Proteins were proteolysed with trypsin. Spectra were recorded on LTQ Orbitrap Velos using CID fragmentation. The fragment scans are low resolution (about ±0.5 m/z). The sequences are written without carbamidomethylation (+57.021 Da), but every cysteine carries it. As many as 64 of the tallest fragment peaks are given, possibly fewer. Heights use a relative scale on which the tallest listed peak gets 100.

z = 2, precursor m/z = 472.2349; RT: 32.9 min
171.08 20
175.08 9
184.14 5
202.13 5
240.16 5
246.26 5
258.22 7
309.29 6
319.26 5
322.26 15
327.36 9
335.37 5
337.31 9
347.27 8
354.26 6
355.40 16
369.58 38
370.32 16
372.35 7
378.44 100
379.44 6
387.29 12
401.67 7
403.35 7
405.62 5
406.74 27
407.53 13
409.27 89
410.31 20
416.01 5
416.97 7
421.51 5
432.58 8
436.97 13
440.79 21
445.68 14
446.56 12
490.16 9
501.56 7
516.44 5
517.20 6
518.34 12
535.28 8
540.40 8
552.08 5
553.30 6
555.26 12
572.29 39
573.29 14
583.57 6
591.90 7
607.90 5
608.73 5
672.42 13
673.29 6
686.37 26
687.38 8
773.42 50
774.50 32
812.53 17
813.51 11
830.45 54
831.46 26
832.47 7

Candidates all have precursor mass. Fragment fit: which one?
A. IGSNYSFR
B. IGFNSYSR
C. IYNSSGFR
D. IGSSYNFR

It's A: IGSNYSFR. Ion matches (b and y): 13 for A, 7 for B, 6 for C and 9 for D.

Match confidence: 99%
Matched peaks: y(6)-H2O++ (378.44), y(3) (409.27), y(7) (830.45), y(6) (773.42), y(4) (572.29), y(6) M+1 (774.50), y(5) (686.37), y(7) M+1 (831.46), b(2) (171.08), y(3) M+1 (410.31), y(2) (322.26), y(4) M+1 (573.29), b(5)-NH3 (518.34), y(4)-NH3 (555.26), y(6)++ (387.29), y(1) (175.08), y(5) M+1 (687.38), b(5) (535.28), b(4) (372.35), b(3) (258.22), b(4)-H2O (354.26), b(5)-H2O (517.20), b(3)-H2O (240.16)